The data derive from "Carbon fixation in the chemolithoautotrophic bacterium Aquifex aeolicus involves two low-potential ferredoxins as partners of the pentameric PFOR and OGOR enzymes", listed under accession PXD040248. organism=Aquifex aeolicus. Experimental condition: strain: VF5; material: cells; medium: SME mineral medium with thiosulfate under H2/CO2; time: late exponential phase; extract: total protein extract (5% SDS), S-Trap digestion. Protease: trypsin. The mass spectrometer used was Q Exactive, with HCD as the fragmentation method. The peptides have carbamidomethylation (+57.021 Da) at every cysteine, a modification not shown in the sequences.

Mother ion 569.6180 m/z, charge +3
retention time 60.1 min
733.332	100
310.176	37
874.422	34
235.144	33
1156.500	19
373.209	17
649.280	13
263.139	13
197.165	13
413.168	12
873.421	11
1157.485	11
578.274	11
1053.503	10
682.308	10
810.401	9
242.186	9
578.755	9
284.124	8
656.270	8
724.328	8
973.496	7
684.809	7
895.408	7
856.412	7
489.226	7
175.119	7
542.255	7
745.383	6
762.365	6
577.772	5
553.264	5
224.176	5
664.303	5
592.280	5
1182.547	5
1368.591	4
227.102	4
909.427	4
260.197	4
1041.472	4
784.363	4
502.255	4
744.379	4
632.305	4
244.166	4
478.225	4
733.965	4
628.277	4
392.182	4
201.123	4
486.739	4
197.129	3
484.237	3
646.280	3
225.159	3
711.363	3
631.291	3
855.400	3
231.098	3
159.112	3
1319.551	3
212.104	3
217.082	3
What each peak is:
y2	310.176
y4	553.264
y5	682.308
y6	810.401
y8	1053.503
y9	1182.547
y11	1368.591
y11^2	684.809
y12^2	733.332
y12^3	489.226
b2	242.186
b7	711.363
y5-H2O	664.303
y12-H2O^2	724.328
b2-H2O	224.176
b2-NH3	225.159
internal PGE	284.124
internal PGEE	413.168
internal PGEEGW	656.270
Assignment: KIPGEEGWKEQDYK - 99%
Mods: none
Theoretical neutral mass: 1705.8312 Da
Mass error: +0.6 ppm
Explained intensity: 44%
Cleavages seen: 9 of 13
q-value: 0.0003
Stretches of unproven order: K1-I2, G4-E5, Q11-D12, Y13-K14